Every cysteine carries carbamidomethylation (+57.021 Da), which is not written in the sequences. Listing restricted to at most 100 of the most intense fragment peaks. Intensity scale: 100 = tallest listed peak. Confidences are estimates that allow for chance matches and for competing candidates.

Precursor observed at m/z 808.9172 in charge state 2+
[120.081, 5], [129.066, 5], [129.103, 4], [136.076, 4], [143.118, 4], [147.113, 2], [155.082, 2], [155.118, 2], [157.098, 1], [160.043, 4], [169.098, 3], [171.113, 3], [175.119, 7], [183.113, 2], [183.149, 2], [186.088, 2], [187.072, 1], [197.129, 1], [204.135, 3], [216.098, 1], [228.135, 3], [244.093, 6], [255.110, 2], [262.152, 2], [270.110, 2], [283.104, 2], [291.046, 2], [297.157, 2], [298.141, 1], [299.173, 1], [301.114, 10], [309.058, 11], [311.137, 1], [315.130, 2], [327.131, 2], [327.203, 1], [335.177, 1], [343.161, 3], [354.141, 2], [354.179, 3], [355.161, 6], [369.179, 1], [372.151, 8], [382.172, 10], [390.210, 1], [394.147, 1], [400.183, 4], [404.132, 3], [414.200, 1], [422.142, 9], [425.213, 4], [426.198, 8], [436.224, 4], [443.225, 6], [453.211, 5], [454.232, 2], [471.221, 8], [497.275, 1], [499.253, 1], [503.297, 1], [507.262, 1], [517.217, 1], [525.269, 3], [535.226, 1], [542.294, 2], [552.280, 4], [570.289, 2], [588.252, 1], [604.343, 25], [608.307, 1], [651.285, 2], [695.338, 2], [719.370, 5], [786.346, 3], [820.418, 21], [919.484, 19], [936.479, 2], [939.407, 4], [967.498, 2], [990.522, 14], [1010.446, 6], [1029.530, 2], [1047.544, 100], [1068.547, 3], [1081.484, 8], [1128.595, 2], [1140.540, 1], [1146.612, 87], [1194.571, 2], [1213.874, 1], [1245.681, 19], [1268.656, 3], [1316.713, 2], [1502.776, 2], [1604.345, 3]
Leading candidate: GAGDAVVGAVTDTLQSR
P(correct): 0.99
Molecular formula: C66H113N21O26
Calculated monoisotopic mass: 1615.8166 Da
Precursor mass error: +2.0 ppm
Matched intensity: 71%
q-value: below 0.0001
Measured neutral mass: 1615.820 Da
Peak assignments: b2 (129.066), int(VG-CO) (129.103), int(AV-CO) (143.118), int(VG) (157.098), int(AV) (171.113), y1 (175.119), b3 (186.088), int(DA) (187.072), int(QS) (216.098), int(VGA) (228.135), int(AGD) (244.093), y2 (262.152), b4-H2O (283.104), b4 (301.114), int(AGDA) (315.130), int(AVVG) (327.203), int(GDAV) (343.161), b5-H2O (354.141), b5 (372.151), y3 (390.210), a6 (443.225), b6-H2O (453.211), b6 (471.221), y4 (503.297), a7 (542.294), b7-H2O (552.280), b7 (570.289), y5 (604.343), y6 (719.370), y7 (820.418), y8 (919.484), y9 (990.522), y10-H2O (1029.530), y10 (1047.544), y11-H2O (1128.595), y11 (1146.612), y12 (1245.681), y13 (1316.713)

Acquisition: This one is from Schistosoma mansoni. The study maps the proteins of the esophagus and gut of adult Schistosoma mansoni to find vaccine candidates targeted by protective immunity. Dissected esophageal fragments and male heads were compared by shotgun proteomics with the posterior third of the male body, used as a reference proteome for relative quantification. The sample: material: esophageal fragment; time: adult, 45 days after mouse infection. Digestion enzyme: trypsin.